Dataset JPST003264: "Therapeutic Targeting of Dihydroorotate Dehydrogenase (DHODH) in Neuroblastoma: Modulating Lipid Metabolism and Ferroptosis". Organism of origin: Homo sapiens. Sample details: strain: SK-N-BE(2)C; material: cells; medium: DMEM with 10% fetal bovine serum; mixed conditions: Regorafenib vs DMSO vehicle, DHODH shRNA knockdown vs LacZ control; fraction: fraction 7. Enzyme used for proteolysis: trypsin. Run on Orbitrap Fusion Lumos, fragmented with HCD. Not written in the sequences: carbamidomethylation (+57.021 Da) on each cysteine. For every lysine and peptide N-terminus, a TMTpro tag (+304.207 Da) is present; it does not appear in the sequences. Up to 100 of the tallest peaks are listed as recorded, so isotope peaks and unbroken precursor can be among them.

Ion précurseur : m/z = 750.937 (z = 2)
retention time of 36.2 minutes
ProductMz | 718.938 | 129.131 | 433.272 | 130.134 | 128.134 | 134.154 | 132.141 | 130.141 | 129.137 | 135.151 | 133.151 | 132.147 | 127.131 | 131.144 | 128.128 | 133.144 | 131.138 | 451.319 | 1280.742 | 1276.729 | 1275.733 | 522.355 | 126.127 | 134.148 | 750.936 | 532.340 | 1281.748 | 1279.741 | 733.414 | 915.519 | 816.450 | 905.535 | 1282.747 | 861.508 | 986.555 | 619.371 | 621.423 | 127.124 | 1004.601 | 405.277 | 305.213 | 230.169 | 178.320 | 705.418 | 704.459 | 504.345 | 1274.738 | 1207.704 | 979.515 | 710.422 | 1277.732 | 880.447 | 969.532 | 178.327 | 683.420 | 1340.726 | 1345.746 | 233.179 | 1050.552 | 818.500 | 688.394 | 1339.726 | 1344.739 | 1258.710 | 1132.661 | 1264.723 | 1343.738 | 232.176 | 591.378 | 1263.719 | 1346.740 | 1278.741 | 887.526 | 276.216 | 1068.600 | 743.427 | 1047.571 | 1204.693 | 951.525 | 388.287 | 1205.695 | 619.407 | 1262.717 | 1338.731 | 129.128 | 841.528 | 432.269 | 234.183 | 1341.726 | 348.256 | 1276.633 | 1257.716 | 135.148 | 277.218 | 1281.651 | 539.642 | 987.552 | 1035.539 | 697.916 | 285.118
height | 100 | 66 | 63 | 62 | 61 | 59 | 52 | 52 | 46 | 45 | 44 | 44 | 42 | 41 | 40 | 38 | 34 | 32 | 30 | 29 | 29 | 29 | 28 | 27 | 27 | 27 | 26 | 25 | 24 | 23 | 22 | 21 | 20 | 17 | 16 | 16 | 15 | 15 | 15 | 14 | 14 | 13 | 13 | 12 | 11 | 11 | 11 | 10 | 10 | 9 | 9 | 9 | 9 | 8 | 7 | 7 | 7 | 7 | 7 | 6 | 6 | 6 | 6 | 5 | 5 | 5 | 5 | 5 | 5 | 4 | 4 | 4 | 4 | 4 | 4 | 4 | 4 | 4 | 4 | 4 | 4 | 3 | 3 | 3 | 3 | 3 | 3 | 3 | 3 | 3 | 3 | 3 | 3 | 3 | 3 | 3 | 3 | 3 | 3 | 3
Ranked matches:
1. QVSNM[+15.9949]VAK	0.99
Modified residues: oxidation on M5
Backbone bonds with an ion: 7 of 7
Protein match: DNA-dependent protein kinase catalytic subunit (PRKDC, P78527)
Location: 322-329
Protein's organism: Homo sapiens
Measured neutral mass: 1499.859 Da
Labelled peaks: 451.32 is y1 | 522.36 is y2 | 621.42 is y3 | 969.53 is y6 | 1068.60 is y7 | 433.27 is b1 | 532.34 is b2 | 619.37 is b3 | 733.41 is b4 | 880.45 is b5 | 979.52 is b6 | 1050.55 is b7 | 704.46 is y4-CH4SO | 818.50 is y5-CH4SO | 905.54 is y6-CH4SO | 951.53 is y6-H2O | 1004.60 is y7-CH4SO | 816.45 is b5-CH4SO | 915.52 is b6-CH4SO | 986.56 is b7-CH4SO | 405.28 is a1 | 504.35 is a2 | 591.38 is a3 | 705.42 is a4 | 718.94 is precursor-CH4SO++ | 750.94 is precursor++ | 305.21 is cleaved tag | 126.13 is tag reporter | 127.12 is tag reporter | 127.13 is tag reporter | 128.13 is tag reporter | 128.13 is tag reporter | 129.13 is tag reporter | 129.13 is tag reporter | 129.14 is tag reporter | 130.13 is tag reporter | 130.14 is tag reporter | 131.14 is tag reporter | 131.14 is tag reporter | 132.14 is tag reporter | 132.15 is tag reporter | 133.14 is tag reporter | 133.15 is tag reporter | 134.15 is tag reporter | 134.15 is tag reporter | 135.15 is tag reporter | 135.15 is tag reporter | 987.55 is b7-CH4SO isotope